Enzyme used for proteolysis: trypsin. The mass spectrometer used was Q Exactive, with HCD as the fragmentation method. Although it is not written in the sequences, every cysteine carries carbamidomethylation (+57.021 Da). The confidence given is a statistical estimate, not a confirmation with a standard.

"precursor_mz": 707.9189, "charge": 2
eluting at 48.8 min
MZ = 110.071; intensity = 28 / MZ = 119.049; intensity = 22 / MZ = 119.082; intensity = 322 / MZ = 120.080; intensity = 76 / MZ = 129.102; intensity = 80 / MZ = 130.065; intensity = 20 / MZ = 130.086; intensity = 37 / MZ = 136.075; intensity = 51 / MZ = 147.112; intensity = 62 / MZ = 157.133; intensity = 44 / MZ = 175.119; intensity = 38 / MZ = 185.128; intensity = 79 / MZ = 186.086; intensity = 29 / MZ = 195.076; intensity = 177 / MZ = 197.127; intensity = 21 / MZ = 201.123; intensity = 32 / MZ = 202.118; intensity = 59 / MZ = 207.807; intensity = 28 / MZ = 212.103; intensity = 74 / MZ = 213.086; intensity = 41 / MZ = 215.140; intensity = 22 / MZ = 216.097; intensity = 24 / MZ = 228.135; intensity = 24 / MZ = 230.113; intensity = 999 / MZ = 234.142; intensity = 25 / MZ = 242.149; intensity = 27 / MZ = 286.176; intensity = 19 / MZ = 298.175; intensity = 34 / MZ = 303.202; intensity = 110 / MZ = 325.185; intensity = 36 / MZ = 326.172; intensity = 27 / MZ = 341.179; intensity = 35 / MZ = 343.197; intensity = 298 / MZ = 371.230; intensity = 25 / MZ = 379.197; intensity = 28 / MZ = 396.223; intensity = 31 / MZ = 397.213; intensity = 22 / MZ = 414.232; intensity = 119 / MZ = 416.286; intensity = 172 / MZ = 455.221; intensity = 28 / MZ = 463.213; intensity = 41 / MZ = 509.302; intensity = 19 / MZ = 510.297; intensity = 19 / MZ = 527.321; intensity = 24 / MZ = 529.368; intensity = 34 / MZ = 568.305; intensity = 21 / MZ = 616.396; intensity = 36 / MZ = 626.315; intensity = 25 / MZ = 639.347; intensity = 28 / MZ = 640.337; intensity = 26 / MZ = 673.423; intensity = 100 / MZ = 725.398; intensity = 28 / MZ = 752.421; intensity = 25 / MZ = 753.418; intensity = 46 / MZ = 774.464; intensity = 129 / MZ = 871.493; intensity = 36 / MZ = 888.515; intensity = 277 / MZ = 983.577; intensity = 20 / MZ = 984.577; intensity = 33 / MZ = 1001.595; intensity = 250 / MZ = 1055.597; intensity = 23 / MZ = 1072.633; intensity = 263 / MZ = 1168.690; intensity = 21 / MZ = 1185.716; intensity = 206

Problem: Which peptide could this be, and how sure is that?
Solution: TQLALNTGSILGVK (99%)

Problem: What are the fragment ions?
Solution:
m/z 147.112: y1+
m/z 303.202: y3+
m/z 416.286: y4+
m/z 529.368: y5+
m/z 616.396: y6+
m/z 673.423: y7+
m/z 774.464: y8+
m/z 888.515: y9+
m/z 1001.595: y10+
m/z 1072.633: y11+
m/z 1185.716: y12+
m/z 230.113: b2+
m/z 343.197: b3+
m/z 414.232: b4+
m/z 527.321: b5+
m/z 129.102: y1-H2O+
m/z 130.086: y1-NH3+
m/z 286.176: y3-NH3+
m/z 871.493: y9-NH3+
m/z 983.577: y10-H2O+
m/z 984.577: y10-NH3+
m/z 1055.597: y11-NH3+
m/z 1168.690: y12-NH3+
m/z 212.103: b2-H2O+
m/z 213.086: b2-NH3+
m/z 325.185: b3-H2O+
m/z 326.172: b3-NH3+
m/z 396.223: b4-H2O+
m/z 509.302: b5-H2O+
m/z 202.118: a2+
m/z 157.133: int LA-CO
m/z 185.128: int LA
m/z 201.123: int SI
m/z 216.097: int NT
m/z 228.135: int LN
m/z 242.149: int QL
m/z 371.230: int GSIL

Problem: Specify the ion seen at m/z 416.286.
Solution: The annotation at m/z 416.286 is y4+, which stands for the last 4 residues (LGVK), charge 1+.

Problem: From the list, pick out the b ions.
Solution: b2, b3, b4 and b5.

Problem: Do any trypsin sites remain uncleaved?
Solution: It has none.